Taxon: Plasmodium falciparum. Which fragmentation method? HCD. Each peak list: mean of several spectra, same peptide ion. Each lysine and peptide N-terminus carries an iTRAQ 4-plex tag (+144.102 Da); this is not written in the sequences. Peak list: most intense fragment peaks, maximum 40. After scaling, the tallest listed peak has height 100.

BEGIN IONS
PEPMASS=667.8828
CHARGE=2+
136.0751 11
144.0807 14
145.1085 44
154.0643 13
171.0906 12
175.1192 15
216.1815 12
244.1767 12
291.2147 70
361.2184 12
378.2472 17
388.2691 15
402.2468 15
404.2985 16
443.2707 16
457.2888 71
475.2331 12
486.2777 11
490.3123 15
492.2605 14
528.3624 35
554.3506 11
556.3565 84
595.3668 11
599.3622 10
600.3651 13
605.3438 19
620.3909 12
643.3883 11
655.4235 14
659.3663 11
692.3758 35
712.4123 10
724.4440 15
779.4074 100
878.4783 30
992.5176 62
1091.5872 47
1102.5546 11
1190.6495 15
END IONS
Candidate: VVNVSSIMSVR
Match confidence: very high
Runners-up: none close
Molecular formula: C54[13C]3H103N16[15N]O17S; Share of listed intensity explained: 65%; Bonds covered: 9 of 10; Order taken from the database: S9-V10
Interpreted peaks:
ion	m/z
intact tag	145.1085
y1	175.1192
a1	216.1815
b1	244.1767
y3	361.2184
b3	457.2888
y4-NH3	475.2331
y4	492.2605
a4	528.3624
b4	556.3565
y5	605.3438
b5	643.3883
p-NH3(2+)	659.3663
y6	692.3758
b6-H2O	712.4123
y7	779.4074
y8	878.4783
y9	992.5176
y10	1091.5872